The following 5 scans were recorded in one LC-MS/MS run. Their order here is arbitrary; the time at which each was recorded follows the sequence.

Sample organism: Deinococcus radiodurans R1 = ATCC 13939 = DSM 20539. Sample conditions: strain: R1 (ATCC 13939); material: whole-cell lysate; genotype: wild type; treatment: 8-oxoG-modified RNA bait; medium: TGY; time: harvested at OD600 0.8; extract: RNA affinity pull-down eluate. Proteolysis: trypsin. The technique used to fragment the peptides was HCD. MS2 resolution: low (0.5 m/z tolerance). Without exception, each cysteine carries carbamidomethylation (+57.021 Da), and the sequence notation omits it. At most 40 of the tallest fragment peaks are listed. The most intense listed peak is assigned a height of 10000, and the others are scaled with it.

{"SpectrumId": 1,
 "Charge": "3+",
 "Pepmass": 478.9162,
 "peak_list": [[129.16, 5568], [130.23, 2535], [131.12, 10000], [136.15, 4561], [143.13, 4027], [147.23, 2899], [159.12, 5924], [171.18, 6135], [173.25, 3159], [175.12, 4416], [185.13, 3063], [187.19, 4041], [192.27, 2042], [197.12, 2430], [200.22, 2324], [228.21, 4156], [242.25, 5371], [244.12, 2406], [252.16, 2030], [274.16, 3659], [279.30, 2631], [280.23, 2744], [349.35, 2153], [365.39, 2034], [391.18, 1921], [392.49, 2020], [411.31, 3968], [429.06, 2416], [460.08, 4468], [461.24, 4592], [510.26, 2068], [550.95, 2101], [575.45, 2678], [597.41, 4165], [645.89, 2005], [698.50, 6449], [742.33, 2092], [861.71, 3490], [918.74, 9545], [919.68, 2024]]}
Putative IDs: {"SASTAVGYTSVHVR": "confident"}
Peak identities: a2 131.12 | imm. Y 136.15 | b2 159.12 | y1 175.12 | y2 274.16 | y3 411.31 | y8 2+ 460.08 | y4 510.26 | y5 597.41 | y6 698.50
tR = 38.3 min

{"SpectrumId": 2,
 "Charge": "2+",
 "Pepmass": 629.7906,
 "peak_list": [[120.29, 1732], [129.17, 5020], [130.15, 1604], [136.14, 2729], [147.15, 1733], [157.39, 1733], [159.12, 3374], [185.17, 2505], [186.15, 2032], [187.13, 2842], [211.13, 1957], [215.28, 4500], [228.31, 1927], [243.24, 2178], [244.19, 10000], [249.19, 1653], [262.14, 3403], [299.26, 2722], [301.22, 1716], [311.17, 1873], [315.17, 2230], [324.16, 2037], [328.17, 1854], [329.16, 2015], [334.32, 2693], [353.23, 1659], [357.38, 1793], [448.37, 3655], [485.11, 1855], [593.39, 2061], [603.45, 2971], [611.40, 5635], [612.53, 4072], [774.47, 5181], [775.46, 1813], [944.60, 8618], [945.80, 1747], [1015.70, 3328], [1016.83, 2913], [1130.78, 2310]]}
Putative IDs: {"GADAGIYYWDK": "confident"}
Peak identities: b2 129.17 | imm. Y 136.14 | y1 147.15 | imm. W 159.12 | b3 244.19 | y2 262.14 | b4 315.17 | y3 448.37 | y4-H2O 593.39 | y4 611.40 | y5 774.47 | y5 13C 775.46 | y7 944.60 | y8 1015.70
tR = 68.6 min

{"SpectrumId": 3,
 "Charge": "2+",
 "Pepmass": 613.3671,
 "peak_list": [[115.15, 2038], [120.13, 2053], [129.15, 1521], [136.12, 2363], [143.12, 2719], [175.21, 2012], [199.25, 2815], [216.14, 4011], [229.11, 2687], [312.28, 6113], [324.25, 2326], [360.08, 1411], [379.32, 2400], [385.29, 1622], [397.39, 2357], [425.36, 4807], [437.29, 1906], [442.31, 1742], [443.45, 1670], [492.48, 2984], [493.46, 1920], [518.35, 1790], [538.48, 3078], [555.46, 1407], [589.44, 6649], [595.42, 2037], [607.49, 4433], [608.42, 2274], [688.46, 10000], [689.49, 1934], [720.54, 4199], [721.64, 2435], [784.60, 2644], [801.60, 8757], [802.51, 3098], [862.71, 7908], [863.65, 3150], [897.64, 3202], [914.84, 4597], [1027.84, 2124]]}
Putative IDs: {"TPLLLVAASGGAR": "confident"}
Peak identities: y1 175.21 | b2 199.25 | b3 312.28 | a4 397.39 | b4 425.36 | y6 518.35 | b5 538.48 | y7 589.44 | y8 688.46 | y8 13C 689.49 | y9-NH3 784.60 | y9 801.60 | y9 13C 802.51 | y10-NH3 897.64 | y10 914.84 | y11 1027.84
tR = 71.9 min

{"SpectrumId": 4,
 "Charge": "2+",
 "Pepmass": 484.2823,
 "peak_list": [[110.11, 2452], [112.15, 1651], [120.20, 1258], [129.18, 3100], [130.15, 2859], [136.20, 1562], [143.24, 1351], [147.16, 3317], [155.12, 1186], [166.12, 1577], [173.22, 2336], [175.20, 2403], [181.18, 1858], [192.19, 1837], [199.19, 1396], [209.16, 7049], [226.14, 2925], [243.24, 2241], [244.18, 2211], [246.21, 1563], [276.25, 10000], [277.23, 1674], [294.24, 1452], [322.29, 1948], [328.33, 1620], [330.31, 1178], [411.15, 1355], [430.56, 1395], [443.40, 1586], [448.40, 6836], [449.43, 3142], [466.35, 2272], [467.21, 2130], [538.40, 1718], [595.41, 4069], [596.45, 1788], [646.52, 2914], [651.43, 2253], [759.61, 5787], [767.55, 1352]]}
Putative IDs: {"AHLTDLAVK": "confident"}
Peak identities: imm. H 110.11 | y1-H2O 129.18 | y1 147.16 | a2 181.18 | b2 209.16 | y2 246.21 | a3 294.24 | b3 322.29 | b5 538.40 | y6 646.52 | b6 651.43 | y7 759.61
tR = 36.7 min

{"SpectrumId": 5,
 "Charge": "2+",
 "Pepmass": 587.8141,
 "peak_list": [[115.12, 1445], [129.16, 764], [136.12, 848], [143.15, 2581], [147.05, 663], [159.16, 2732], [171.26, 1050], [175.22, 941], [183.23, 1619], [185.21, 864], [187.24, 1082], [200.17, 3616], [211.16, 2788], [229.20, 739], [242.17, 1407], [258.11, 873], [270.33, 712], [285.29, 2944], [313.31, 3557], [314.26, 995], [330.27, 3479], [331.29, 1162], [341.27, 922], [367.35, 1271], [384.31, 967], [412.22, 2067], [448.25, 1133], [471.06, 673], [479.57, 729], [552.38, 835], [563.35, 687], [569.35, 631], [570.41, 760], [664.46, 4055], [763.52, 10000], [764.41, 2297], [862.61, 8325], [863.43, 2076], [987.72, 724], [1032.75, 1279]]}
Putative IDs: {"AAGLVVTDWSR": "confident"}
Peak identities: a2 115.12 | b2 143.15 | imm. W 159.16 | y1 175.22 | b3 200.17 | a4 285.29 | b4 313.31 | b5 412.22 | y3 448.25 | y8-H2O 2+ 479.57 | y10 2+ 552.38 | y4 563.35 | y5 664.46 | y6 763.52 | y6 13C 764.41 | y7 862.61 | y7 13C 863.43 | y9 1032.75
tR = 68.8 min